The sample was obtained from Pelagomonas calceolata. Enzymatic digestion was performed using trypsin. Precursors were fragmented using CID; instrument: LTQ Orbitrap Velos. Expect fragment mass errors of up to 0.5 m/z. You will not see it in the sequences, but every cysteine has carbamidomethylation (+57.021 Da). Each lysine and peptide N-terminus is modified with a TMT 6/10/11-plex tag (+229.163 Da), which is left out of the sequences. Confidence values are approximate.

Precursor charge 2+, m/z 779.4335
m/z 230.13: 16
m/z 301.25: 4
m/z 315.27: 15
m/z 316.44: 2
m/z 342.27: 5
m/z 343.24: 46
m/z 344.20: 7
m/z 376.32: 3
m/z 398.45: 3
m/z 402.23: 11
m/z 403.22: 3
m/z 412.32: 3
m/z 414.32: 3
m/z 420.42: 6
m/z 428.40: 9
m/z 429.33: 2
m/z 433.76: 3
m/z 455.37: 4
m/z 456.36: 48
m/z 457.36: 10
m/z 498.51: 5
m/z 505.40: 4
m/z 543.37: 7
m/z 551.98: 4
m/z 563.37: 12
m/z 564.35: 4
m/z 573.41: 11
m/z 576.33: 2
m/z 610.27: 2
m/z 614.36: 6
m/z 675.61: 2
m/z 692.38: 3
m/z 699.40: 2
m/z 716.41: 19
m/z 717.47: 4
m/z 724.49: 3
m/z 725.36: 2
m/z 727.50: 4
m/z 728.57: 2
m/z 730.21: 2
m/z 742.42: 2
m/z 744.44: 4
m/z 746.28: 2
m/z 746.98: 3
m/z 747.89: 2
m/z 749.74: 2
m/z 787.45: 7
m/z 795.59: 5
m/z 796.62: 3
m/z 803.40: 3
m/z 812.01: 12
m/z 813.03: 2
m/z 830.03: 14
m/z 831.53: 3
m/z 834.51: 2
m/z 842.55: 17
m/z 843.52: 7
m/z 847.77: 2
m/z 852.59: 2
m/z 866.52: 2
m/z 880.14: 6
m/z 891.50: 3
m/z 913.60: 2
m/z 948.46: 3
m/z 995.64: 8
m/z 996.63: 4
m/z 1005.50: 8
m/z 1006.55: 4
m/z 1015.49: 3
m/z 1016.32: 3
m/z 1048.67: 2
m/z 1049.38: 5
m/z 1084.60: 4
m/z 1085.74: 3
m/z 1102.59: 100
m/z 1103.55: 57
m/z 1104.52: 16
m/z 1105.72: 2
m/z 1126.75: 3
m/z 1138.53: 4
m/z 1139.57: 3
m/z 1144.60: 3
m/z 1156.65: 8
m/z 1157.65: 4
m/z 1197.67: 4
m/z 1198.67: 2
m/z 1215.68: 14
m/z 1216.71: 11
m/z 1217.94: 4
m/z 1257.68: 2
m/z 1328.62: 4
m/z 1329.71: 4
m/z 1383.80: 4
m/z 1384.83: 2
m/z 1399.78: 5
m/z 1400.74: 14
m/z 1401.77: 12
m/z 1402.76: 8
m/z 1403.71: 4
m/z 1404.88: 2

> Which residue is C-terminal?
It is arginine (R).

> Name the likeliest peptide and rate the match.
* LLPGGGAAEMAVSR: very strong

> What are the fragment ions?
315.27 a1, 343.24 b1, 414.32 y4-18, 428.40 a2, 456.36 b2, 457.36 b2 M+1, 563.37 y5, 564.35 y5 M+1, 692.38 y6, 724.49 b6, 725.36 b6 M+1, 795.59 b7, 796.62 b7 M+1, 834.51 y8, 866.52 b8, 891.50 y9, 948.46 y10, 995.64 b9, 996.63 b9 M+1, 1005.50 y11, 1006.55 y11 M+1, 1084.60 y12-18, 1102.59 y12, 1103.55 y12 M+1, 1126.75 b10, 1215.68 y13, 1216.71 y13 M+1, 1383.80 b13, 1384.83 b13 M+1

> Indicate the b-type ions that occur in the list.
b1, b2, b6, b7, b8, b9, b10 and b13.

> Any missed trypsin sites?
No missed sites.

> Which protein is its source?
T-complex protein 1 subunit gamma (PECAL_6P14280, A0A8J2X7E5), residues 407 to 420.

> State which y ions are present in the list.
y5, y6, y8, y9, y10, y11, y12 and y13.